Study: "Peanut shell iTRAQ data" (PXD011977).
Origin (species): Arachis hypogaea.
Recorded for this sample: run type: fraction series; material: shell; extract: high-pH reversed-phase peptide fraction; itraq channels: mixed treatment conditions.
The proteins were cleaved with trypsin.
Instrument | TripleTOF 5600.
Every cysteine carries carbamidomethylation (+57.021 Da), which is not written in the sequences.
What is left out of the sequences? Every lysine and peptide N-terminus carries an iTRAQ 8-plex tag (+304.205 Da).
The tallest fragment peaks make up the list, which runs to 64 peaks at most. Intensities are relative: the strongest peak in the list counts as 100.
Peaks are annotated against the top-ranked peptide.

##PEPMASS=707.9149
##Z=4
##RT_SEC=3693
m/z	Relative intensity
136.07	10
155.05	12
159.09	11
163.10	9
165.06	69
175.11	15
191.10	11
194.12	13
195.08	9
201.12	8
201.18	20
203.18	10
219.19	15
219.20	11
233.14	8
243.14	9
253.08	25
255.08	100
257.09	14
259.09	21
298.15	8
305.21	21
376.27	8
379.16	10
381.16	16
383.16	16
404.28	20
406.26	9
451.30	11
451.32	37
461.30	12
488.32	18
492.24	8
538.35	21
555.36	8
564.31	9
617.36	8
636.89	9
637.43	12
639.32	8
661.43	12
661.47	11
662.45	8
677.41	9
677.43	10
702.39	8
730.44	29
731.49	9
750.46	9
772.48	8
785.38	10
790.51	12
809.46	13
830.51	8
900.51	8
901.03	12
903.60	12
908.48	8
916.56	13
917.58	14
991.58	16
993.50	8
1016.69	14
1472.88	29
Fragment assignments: y4 at 488.32, y5 at 617.36, y6 at 730.44, y8 at 916.56, b1 at 406.26, b4 at 677.41, b5²⁺ at 555.36, b6²⁺ at 636.89, b8 at 1472.88, b11²⁺ at 900.51, y10-NH3²⁺ at 564.31, b13-H2O²⁺ at 991.58, whole tag at 305.21
Match: TITGKYEALVDISVIEILSR, probability 0.99
Elemental formula: C114[13C]14H218N30[15N]2O38; Calculated monoisotopic mass: 2827.6520 Da; Precursor mass error: -7.6 ppm; Bond coverage: 10 of 19; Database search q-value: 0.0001; Order not shown by the fragments: I2-G4, E7-A8, L9-D11, S13-V14, I17-R20